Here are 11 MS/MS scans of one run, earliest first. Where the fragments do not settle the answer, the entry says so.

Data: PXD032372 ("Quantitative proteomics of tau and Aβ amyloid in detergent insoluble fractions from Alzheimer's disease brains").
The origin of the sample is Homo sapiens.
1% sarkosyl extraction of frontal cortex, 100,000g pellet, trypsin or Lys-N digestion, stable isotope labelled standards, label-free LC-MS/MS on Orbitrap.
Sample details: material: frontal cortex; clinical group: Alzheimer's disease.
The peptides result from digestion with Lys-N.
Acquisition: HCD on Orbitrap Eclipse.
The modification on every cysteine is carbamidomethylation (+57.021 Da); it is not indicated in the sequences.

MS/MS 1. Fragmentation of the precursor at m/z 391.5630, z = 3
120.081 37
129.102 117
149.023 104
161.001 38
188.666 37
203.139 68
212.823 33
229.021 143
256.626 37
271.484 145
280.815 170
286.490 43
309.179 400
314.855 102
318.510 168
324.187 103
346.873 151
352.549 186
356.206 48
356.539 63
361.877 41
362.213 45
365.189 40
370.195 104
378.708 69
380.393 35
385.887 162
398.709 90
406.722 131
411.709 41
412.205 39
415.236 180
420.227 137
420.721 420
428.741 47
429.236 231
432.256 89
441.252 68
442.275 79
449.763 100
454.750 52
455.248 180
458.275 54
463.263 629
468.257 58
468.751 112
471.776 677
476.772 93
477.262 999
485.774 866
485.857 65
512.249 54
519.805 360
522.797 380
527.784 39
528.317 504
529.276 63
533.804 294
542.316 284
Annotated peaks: y2 = 203.14 | b4-17(2+) = 256.63 | b6-17(2+) = 370.20 | b6(2+) = 378.71 | precursor-17(3+) = 385.89 | b7-18(2+) = 420.23 | b7-17(2+) = 420.72 | b7(2+) = 429.24 | internal-ARTL = 442.28 | y8-17(2+) = 449.76 | y8(2+) = 458.28 | b8-18(2+) = 476.77 | b8-17(2+) = 477.26 | b8(2+) = 485.77 | b4-17 = 512.25 | y9(2+) = 522.80 | b4 = 529.28 | b9-17(2+) = 533.80 | b9(2+) = 542.32
Likeliest peptide: KERDARTLLA
Confidence: 0.99
PTMs: none
Molecular formula: C49H89N17O16
Share of listed intensity explained: 44%
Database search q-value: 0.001

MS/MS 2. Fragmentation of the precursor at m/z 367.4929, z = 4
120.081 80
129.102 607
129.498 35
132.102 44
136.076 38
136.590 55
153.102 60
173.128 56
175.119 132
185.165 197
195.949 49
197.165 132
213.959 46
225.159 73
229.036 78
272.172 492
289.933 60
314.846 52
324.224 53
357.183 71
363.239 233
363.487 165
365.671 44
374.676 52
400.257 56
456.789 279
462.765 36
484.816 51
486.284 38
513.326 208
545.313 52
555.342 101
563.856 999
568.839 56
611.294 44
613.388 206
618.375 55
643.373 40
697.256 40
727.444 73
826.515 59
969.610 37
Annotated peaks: y2(2+) = 136.59 | y1 = 175.12 | b2-17 = 225.16 | y2 = 272.17 | b3-17 = 324.22 | precursor-17(4+) = 363.24 | precursor-17(4+) isotope = 363.49 | y8(2+) = 456.79 | b9(2+) = 484.82 | y9(2+) = 513.33 | y10-17(2+) = 555.34 | y10(2+) = 563.86 | y11(2+) = 613.39
Likeliest peptide: KLVTIIRSGVKPR
Confidence: 0.99
PTMs: none
Molecular formula: C66H123N21O16
Share of listed intensity explained: 57%
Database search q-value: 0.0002

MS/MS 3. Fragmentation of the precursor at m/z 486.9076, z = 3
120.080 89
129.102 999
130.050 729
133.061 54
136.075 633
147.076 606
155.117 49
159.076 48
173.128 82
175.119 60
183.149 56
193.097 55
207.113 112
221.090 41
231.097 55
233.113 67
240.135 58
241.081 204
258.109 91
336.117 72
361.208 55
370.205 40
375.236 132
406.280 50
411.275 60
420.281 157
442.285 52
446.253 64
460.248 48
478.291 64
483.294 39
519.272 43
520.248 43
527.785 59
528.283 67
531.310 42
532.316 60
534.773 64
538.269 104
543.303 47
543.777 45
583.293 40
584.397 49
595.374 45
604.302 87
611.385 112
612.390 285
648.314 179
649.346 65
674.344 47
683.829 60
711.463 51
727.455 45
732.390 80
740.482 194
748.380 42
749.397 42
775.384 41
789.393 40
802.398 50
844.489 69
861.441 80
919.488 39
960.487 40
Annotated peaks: F immonium = 120.08 | y1-17 = 130.05 | Y immonium = 136.08 | y1 = 147.08 | y2-18 = 258.11 | b8(2+) = 460.25 | b10-18(2+) = 583.29 | b11-17(2+) = 648.31 | b8 = 919.49
Likeliest peptide: KFEDKTVAYTEQ
Confidence: 0.90
PTMs: none
Molecular formula: C65H99N15O23
Share of listed intensity explained: 34%
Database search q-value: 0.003

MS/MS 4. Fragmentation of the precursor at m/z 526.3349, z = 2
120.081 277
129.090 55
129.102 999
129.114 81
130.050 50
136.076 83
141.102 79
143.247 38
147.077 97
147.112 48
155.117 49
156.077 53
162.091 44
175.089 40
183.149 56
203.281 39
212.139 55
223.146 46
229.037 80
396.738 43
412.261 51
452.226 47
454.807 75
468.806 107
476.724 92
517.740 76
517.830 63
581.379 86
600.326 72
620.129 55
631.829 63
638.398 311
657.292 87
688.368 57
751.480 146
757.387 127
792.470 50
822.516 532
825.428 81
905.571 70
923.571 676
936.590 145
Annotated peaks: R immonium = 129.11 | b2-18 = 212.14 | b8(2+) = 412.26 | b9(2+) = 468.81 | precursor-17(2+) = 517.83 | y5 = 581.38 | y6 = 638.40 | y7 = 751.48 | y8 = 822.52 | y9-18 = 905.57 | y9 = 923.57 | b9 = 936.59
Likeliest peptide: KTALGPRVLP
Confidence: 0.99
PTMs: none
Molecular formula: C48H86N14O12
Share of listed intensity explained: 43%
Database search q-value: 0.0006

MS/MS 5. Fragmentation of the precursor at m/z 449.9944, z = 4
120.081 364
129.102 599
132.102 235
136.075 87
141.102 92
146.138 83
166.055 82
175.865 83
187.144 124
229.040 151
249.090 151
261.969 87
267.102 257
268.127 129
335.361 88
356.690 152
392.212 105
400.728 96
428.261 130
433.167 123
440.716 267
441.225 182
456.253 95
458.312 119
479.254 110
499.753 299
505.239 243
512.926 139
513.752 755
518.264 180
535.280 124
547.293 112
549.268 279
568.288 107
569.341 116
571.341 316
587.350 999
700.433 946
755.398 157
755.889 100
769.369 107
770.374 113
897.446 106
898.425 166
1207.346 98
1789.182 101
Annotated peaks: y1 = 132.10 | b6(2+) = 356.69 | b7(2+) = 392.21 | b8-17(2+) = 440.72 | internal-LERG = 456.25 | y4 = 458.31 | b9-17(2+) = 505.24 | b9(2+) = 513.75 | b14(3+) = 518.26 | b10(2+) = 549.27 | y5-18 = 569.34 | y5 = 587.35 | y6 = 700.43 | b8 = 897.45
Likeliest peptide: KNSRPEANEALERGLL
Confidence: 0.99
PTMs: none
Molecular formula: C75H129N25O26
Share of listed intensity explained: 48%
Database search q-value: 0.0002

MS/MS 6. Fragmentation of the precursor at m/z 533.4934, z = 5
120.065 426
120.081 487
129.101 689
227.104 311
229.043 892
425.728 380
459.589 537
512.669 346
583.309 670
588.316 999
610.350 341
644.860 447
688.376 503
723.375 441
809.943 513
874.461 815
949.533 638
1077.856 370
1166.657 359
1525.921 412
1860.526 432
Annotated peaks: y1-18 = 129.10 | b7(2+) = 425.73 | y10(2+) = 583.31 | b10(2+) = 588.32 | b11(2+) = 644.86 | y12(2+) = 688.38 | b8 = 949.53
Likeliest peptide: KGHRIEEVPELPLVVEDKVEGYK
Confidence: 0.60

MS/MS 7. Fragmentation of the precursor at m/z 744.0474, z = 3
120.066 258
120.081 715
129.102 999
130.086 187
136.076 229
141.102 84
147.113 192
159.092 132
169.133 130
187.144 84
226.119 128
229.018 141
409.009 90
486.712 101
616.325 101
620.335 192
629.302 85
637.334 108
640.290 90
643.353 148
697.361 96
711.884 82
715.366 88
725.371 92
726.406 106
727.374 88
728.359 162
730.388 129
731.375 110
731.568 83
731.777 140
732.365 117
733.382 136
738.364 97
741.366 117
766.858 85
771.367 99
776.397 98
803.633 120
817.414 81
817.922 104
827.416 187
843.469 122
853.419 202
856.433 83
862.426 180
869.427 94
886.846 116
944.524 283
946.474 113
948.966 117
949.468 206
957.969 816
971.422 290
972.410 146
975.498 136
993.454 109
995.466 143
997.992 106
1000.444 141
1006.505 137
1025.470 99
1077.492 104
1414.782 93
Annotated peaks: y1 = 120.07 | F immonium = 120.08 | b12-17(2+) = 620.34 | b6 = 643.35 | b7 = 730.39 | precursor-17(3+) = 738.36 | b15(2+) = 776.40 | b16-18(2+) = 817.92 | b8 = 843.47 | b9 = 944.52 | b18-18(2+) = 948.97 | b18-17(2+) = 949.47 | b18(2+) = 957.97 | b19-17(2+) = 997.99 | b19(2+) = 1006.51
Likeliest peptide: KGVLNMSLTPSQGTHTFDPVT
Confidence: 0.90
PTMs: none
Molecular formula: C97H156N26O32S
Share of listed intensity explained: 34%
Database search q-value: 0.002

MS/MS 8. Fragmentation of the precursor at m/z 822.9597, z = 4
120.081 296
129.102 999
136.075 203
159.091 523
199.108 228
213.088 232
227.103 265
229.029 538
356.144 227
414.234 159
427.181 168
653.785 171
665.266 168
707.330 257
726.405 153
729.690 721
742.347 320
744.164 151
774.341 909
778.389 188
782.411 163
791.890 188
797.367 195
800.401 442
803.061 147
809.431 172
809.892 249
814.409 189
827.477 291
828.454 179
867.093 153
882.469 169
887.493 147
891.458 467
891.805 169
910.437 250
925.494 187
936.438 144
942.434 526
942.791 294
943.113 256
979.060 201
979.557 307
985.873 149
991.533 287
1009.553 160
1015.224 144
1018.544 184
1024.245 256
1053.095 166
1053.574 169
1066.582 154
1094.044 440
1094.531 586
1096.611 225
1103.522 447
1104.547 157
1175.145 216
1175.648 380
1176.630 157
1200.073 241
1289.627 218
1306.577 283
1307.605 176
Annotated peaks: b2-18(2+) = 120.08 | b7(2+) = 414.23 | b6 = 726.41 | b7 = 827.48 | y19(2+) = 979.06 | y19(2+) isotope = 979.56 | b9-18 = 1009.55 | b29(3+) = 1024.25 | y23(2+) = 1175.15 | y23(2+) isotope = 1175.65
Likeliest peptide: KQIEINTISASFGGLASRTPAVHRHVLSVLS
Confidence: 0.60

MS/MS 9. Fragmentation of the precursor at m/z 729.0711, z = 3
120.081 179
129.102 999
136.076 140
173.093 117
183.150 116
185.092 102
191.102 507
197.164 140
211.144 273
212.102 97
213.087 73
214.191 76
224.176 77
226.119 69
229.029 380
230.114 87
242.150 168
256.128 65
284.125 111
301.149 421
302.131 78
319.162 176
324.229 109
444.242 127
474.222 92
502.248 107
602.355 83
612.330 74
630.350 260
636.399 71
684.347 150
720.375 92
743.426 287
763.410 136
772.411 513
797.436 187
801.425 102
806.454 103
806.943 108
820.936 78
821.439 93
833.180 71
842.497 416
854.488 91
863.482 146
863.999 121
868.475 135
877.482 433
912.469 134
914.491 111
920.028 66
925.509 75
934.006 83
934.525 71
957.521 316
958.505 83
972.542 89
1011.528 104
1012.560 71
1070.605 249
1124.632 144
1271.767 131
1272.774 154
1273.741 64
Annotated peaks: y2-18 = 173.09 | internal-PL-28 = 183.15 | y2 = 191.10 | internal-PL = 211.14 | internal-QT-18 = 212.10 | a2 = 214.19 | b2-18 = 224.18 | internal-QT = 230.11 | internal-IQ = 242.15 | y3-18 = 301.15 | y3-17 = 302.13 | y3 = 319.16 | internal-PLI = 324.23 | b4 = 444.24 | b6-18 = 612.33 | b6 = 630.35 | b7 = 743.43 | b14-18(2+) = 763.41 | b14(2+) = 772.41 | b15(2+) = 820.94 | b15(2+) isotope = 821.44 | b8 = 842.50 | b16-18(2+) = 868.48 | b16(2+) = 877.48 | b17-17(2+) = 925.51 | b9 = 957.52 | b10 = 1070.61
Likeliest peptide: KISDSVLVDIKDTEPLIQTA
Confidence: 0.99
PTMs: none
Molecular formula: C96H165N23O34
Share of listed intensity explained: 52%
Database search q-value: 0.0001

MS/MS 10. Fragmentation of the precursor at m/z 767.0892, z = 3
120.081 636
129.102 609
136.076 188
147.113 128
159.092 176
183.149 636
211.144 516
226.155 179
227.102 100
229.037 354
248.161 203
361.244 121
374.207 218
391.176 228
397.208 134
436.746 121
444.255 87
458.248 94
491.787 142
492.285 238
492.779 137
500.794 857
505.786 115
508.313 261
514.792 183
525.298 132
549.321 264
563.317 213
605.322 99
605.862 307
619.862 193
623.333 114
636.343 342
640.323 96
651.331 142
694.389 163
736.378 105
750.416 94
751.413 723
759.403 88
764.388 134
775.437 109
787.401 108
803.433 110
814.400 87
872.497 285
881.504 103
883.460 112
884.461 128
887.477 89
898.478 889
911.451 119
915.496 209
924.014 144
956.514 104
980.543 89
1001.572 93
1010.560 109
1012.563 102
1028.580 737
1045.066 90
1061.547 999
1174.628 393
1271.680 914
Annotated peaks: F immonium = 120.08 | y1-18 = 129.10 | Y immonium = 136.08 | y1 = 147.11 | W immonium = 159.09 | internal-LP-28 = 183.15 | internal-LP = 211.14 | b2 = 226.16 | y2 = 248.16 | y3 = 361.24 | internal-PLY = 374.21 | internal-FGW = 391.18 | internal-PGLE = 397.21 | b8(2+) = 458.25 | b9-18(2+) = 505.79 | y4 = 508.31 | b9(2+) = 514.79 | b5 = 525.30 | b10(2+) = 563.32 | b11(2+) = 619.86 | y10(2+) = 636.34 | y5 = 694.39 | b7-18 = 750.42 | y6 = 751.41 | b14(2+) = 803.43 | b15-18(2+) = 887.48 | y7 = 898.48 | b8 = 915.50 | b9-18 = 1010.56 | b9 = 1028.58 | y8 = 1061.55 | y9 = 1174.63 | y10 = 1271.68
Likeliest peptide: KPGLEKDFLPLYFGWFLTK
Confidence: 0.99
PTMs: none
Molecular formula: C116H167N23O26
Share of listed intensity explained: 68%
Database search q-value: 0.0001

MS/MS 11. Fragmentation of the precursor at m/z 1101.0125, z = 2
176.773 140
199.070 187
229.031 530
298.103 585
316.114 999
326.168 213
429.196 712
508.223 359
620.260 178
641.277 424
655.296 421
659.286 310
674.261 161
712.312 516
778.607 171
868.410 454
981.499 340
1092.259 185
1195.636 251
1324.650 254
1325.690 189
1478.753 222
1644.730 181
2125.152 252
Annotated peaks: b3-18 = 298.10 | b3 = 316.11 | b4 = 429.20 | y5 = 508.22 | b6-18 = 641.28 | y6 = 655.30 | b6 = 659.29 | b7-18 = 712.31 | y8 = 868.41 | y9 = 981.50 | y11 = 1195.64 | y12 = 1324.65
Likeliest peptide: (+42.01)-GSELETAM(+15.99)ETLINVFHAHSG
Confidence: 0.90
PTMs: acetylation on the N-terminus and oxidation on M8
Molecular formula: C94H145N25O34S
Share of listed intensity explained: 68%
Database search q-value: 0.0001